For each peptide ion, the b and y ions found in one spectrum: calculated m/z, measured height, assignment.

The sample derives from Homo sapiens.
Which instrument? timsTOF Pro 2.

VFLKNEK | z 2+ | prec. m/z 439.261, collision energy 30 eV
247.14	9	b2
276.16	13	y2
360.23	13	b3
390.20	75	y3
518.29	100	y4
602.37	8	b5
631.38	67	y5
778.45	32	y6

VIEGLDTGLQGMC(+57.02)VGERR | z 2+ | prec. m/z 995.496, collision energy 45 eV
331.22	49	y2
399.22	71	b4
517.28	100	y4
785.40	51	b8
964.45	21	y8
1026.55	51	b10
1530.73	37	b15

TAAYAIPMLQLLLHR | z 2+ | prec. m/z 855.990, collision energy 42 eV
244.13	28	b3
312.18	8	y2
407.19	16	b4
425.26	42	y3
478.23	17	b5
538.35	40	y4
591.31	45	b6
651.43	15	y5
779.49	34	y6
892.57	15	y7
1120.67	100	y9
1173.63	17	b11
1233.75	7	y10
1304.79	24	y11
1467.85	15	y12

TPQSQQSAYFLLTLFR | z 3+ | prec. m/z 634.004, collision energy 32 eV
322.19	33	y2
414.20	43	b4
536.32	16	y4
542.26	39	b5
649.40	19	y5
670.32	59	b6
757.35	49	b7
762.49	100	y6
828.38	17	b8
991.45	14	b9
1072.62	16	y8
1138.52	64	b10

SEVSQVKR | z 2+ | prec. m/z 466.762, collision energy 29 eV
303.21	46	y2
402.28	31	y3
530.34	76	y4
617.37	100	y5
716.44	56	y6
845.48	80	y7

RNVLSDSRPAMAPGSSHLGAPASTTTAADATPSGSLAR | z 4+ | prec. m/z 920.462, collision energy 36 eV
503.29	15	y5
590.33	74	y6
685.36	52	b6
687.38	62	y7
788.43	32	y8
837.92	70	y18^2
859.46	15	y9
873.44	71	y19^2
958.49	92	y21^2
974.49	100	y10
1045.53	15	y11
1116.56	30	y12

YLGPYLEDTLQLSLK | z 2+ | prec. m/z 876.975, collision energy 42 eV
277.15	12	b2
334.18	23	b3
347.23	33	y3
431.23	100	b4
460.31	52	y4
588.37	63	y5
594.29	37	b5
701.46	30	y6
707.38	62	b6
802.50	37	y7
836.42	21	b7
917.53	18	y8
1046.57	37	y9
1159.66	59	y10
1322.72	34	y11
1419.77	42	y12
1476.79	39	y13

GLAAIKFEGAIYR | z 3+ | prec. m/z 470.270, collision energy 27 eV
338.18	76	y2
451.27	79	y3
492.27	86	y8^2
548.81	68	y9^2
579.32	54	y5
584.33	49	y10^2
619.85	100	y11^2
708.37	29	y6
855.44	81	y7
958.54	13	b10
983.53	27	y8